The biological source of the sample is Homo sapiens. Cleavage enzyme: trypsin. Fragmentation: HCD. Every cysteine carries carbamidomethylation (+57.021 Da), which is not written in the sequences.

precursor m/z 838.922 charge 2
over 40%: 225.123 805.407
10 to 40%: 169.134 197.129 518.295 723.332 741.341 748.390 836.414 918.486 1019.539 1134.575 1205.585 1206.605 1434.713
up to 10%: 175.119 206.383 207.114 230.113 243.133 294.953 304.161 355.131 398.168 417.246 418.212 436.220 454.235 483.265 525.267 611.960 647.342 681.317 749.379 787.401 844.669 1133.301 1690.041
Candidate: [+42.0106]-ISTQADTIGTETLER
How sure: 0.99
Lower-ranked matches: nothing close
Chemical formula: C69H117N19O29; Calculated monoisotopic mass: 1675.8265 Da; Intensity explained: 74%; Backbone bonds with an ion: 12 of 14; From protein: Hemoglobin subunit zeta (HBZ, P02008); Neutral mass: 1675.829 Da; Stretches of unproven order: I1-S2, T3-Q4
Peak identities:
175.12 y1
225.12 b2-H2O
230.11 int TQ
243.13 b2
304.16 y2
417.25 y3
454.24 b4-H2O
518.30 y4
525.27 b5-H2O
647.34 y5
741.34 b7-H2O
748.39 y6
787.40 y7-H2O
805.41 y7
918.49 y8
1019.54 y9
1134.58 y10
1205.59 y11
1434.71 y13